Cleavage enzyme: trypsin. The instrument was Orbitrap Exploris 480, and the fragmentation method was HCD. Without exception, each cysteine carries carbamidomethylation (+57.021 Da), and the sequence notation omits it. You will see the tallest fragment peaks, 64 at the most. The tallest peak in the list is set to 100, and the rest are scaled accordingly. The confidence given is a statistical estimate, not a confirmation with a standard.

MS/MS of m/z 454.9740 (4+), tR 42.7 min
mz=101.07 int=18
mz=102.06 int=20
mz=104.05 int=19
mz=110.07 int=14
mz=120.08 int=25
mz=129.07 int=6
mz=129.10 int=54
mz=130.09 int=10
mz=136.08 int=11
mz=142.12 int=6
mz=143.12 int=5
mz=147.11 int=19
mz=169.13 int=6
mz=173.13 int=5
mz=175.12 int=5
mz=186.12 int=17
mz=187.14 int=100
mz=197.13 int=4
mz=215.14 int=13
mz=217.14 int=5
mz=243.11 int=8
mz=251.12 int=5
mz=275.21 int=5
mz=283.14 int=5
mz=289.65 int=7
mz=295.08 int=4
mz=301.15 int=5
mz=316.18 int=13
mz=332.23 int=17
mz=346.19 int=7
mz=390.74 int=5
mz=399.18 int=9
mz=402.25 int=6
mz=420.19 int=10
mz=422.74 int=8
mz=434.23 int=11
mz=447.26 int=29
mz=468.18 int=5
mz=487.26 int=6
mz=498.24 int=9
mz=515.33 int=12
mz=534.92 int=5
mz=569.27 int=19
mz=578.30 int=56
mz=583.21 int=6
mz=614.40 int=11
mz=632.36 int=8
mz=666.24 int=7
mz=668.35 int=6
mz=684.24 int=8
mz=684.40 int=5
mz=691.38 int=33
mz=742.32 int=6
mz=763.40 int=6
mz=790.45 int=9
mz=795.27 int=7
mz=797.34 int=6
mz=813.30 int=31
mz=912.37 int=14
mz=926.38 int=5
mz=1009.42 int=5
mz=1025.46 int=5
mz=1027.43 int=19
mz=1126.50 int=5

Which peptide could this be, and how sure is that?
TIDSHQDTEVLMDGKK
ID confidence: secure, 99%
Not ruled out: none close

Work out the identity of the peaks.
immonium Q 101.07 | immonium E 102.06 | immonium M 104.05 | immonium H 110.07 | y1-H2O 129.10 | y1-NH3 130.09 | y1 147.11 | int(GK) 186.12 | a2 187.14 | b2-H2O 197.13 | b2 215.14 | y2 275.21 | y5^2+ 289.65 | int(DGK) 301.15 | y3 332.23 | y6^2+ 346.19 | y4 447.26 | int(DSHQ) 468.18 | y14^3+ 534.92 | y5 578.30 | y6 691.38 | y7 790.45 | b7 797.34 | b9-H2O 1009.42 | b9 1027.43 | b10 1126.50

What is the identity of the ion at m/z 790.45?
m/z 790.45 is identified as y7, representing the last 7 residues (VLMDGKK), charge 1+.

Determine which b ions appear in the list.
b2, b7, b9 and b10.

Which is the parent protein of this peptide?
Aminotransferase class I/II-fold pyridoxal phosphate-dependent enzyme (DW712_12565, A0A139KR80, Bacteroides intestinalis), residues 28 to 43.

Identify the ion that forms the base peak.
m/z 187.14 represents a2, namely the first 2 residues (TI), charge 1+, minus CO.